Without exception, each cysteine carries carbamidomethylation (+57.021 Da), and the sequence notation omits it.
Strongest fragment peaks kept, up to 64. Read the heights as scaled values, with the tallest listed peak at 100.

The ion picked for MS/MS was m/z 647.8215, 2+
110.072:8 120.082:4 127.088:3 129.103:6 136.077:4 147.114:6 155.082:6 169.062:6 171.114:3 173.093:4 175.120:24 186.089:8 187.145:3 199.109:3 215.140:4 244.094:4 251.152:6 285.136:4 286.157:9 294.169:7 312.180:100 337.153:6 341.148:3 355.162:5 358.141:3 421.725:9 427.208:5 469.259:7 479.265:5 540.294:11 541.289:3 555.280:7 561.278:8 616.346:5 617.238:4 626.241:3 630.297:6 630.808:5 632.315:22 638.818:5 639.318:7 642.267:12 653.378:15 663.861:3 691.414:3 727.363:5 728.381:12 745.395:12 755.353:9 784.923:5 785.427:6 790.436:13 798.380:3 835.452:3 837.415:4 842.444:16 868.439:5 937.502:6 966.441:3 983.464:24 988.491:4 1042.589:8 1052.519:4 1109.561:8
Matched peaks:
175.12 y1
312.18 y2
427.21 y3
540.29 y4
653.38 y5
790.44 y6
937.50 y7
469.26 y7++
1109.56 y9
555.28 y9++
186.09 b2
358.14 b4
642.27 b6
755.35 b7
868.44 b8
983.46 b9
294.17 y2-H2O
169.06 b2-NH3
966.44 b9-NH3
638.82 parent-H2O++
251.15 int. HL
285.14 int. FH
479.27 int. HLLD
110.07 imm(H)
120.08 imm(F)
639.32 parent-H2O++ iso1
Peptide call: GQGDFHLLDHR
Confidence: 99%
Precursor mass error: +5.4 ppm | Share of listed intensity explained: 58% | Protein match: Protein SCO2 homolog, mitochondrial (SCO2, O43819) | Location: 100-110 | Observed mass: 1293.628 Da | Stretches of unproven order: G1-Q2, G3-D4

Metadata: Biological source: Homo sapiens. Fragmented using HCD.